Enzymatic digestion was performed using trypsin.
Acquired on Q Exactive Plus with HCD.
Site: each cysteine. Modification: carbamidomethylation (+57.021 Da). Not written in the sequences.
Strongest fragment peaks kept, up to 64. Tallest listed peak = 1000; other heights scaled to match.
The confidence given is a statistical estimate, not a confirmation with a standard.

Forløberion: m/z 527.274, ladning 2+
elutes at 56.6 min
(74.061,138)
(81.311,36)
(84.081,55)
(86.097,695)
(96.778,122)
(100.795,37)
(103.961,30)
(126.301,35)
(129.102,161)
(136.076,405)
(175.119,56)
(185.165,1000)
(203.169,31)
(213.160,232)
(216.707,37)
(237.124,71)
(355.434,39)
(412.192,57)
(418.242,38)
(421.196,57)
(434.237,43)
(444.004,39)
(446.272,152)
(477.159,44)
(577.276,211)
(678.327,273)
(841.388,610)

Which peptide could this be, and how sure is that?
LVYTCIER
ID confidence: very strong

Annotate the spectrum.
175.119 → y1+
577.276 → y4+
678.327 → y5+
841.388 → y6+
421.196 → y6++
213.160 → b2+
412.192 → y6-H2O++
185.165 → a2+
74.061 → immonium T
86.097 → immonium L/I
136.076 → immonium Y

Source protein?
Argininosuccinate lyase (argH, O34858, Bacillus subtilis), residues 391 to 398.

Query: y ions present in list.
y1, y4, y5 and y6.